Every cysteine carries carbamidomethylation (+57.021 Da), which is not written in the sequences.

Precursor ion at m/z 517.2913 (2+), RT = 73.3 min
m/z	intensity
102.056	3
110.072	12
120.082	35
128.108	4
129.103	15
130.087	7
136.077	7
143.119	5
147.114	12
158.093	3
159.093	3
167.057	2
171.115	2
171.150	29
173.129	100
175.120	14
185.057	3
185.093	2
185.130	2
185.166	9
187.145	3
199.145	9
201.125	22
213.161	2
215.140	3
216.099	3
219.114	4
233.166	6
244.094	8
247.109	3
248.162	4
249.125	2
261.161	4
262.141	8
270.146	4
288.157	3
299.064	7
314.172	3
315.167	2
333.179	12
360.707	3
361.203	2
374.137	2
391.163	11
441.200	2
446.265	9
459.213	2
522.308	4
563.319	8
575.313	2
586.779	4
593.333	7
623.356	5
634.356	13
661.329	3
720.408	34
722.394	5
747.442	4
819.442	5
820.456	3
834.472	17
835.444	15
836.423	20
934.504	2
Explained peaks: 175.120: y1 | 522.308: y4 | 623.356: y5 | 720.408: y6 | 360.707: y6 2+ | 835.444: y7 | 934.504: y8 | 199.145: b2 | 314.172: b3 | 158.093: y1-NH3 | 171.150: a2 | 120.082: imm. F
Putative IDs:
1) VVDPTTFVR | high
Calculated monoisotopic mass: 1032.5604 Da; Precursor mass error: +7.4 ppm; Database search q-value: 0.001; Protein's organism: Candida albicans; Residues whose order the peaks leave open: T6-V8

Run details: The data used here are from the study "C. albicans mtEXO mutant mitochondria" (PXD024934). Sample origin: Candida albicans. The sample: material: isolated mitochondria; extract: FASP trypsin digest. Proteolysis was carried out with trypsin. Instrument and fragmentation method: LTQ Orbitrap Elite, HCD.